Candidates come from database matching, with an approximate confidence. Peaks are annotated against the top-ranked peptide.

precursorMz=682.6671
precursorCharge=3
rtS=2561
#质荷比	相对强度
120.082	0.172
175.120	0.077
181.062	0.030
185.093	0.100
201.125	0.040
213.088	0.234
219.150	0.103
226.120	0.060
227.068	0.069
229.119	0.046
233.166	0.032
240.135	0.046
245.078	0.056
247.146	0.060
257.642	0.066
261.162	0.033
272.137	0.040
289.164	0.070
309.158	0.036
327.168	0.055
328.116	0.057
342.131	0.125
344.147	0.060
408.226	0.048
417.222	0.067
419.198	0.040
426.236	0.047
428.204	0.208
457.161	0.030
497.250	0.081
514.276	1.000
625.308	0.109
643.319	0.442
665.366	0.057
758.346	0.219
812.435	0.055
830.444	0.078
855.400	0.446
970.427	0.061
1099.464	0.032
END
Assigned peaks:
* 120.08 = imm. F
* 175.12 = y1
* 185.09 = internal DP-CO
* 201.13 = internal SL
* 213.09 = internal DP
* 219.15 = internal FV-CO
* 226.12 = internal PQ
* 227.07 = internal ED-H2O
* 229.12 = internal VE
* 233.17 = internal LF-CO
* 240.14 = b3-H2O
* 245.08 = internal ED
* 247.15 = internal FV
* 257.64 = y4²⁺
* 261.16 = internal LF
* 272.14 = y2-NH3
* 289.16 = y2
* 327.17 = b4-H2O
* 328.12 = internal DPD
* 342.13 = internal EDP
* 344.15 = internal VED
* 417.22 = y3
* 419.20 = y7-H2O²⁺
* 426.24 = b5-H2O
* 428.20 = y7²⁺
* 457.16 = internal EDPD
* 497.25 = y4-NH3
* 514.28 = y4
* 625.31 = y5-H2O
* 643.32 = y5
* 758.35 = y6
* 830.44 = b9-H2O
* 855.40 = y7
* 970.43 = y8
* 1099.46 = y9
Call: VGTSVGSLFVEDPDEPQNR 99%
Theoretical neutral mass: 2044.9702 Da
Error: +4.5 ppm
Intensity explained: 95%
Bond coverage: 9 of 18
Taxon: Homo sapiens
Residues the ladder does not order: V1-V10

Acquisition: Sample from Homo sapiens. Digestion: trypsin. The fragments were produced by HCD.